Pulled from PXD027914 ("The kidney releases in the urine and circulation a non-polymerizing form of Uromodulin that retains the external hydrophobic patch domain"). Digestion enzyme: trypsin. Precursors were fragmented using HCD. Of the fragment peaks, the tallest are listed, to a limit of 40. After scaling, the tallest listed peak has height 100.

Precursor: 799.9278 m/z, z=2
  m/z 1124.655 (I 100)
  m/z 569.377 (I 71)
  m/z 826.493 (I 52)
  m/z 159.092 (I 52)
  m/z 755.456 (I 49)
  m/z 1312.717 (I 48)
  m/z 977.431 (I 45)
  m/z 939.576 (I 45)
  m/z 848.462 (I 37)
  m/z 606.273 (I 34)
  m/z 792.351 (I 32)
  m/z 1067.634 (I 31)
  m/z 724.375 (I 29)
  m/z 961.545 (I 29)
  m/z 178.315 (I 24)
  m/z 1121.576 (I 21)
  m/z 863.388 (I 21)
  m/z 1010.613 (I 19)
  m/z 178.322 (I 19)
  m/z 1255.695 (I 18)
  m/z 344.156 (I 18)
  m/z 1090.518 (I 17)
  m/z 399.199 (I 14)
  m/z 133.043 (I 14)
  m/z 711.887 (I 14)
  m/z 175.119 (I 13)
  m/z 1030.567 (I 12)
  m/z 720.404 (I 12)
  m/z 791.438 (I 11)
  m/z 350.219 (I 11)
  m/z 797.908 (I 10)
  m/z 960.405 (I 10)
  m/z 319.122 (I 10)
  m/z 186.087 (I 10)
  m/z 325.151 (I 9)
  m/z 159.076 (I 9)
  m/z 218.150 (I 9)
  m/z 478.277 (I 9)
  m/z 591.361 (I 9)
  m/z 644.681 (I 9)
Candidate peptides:
#1 SAQGMGGALAWPALLR (almost certain)
Chemical formula: C71H115N21O19S; Calculated monoisotopic mass: 1597.8399 Da; Precursor mass error: +0.7 ppm; Explained intensity: 53%; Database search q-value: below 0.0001; Measured neutral mass: 1597.841 Da; Order taken from the database: S1-A2, P12-L15
Ion assignments:
y11: 1124.655
y5: 569.377
y7: 826.493
immonium W: 159.092
y6: 755.456
y13: 1312.717
y8: 939.576
y10: 1067.634
y9: 1010.613
y12: 1255.695
b4: 344.156
y1: 175.119
internal QG: 186.087
b2: 159.076
Likely interfering peptide: VIHQLEAGIC(+57.02)WINAWGESDAK/3 at m/z 799.73, with y2 218.150, b3 350.219, b4 478.277, b5 591.361, y6 606.273, b6 720.404, b7 791.438, y7 792.351, b8 848.462, y8 863.388, b9 961.545, y9 977.431, y10 1090.518, b10 1121.576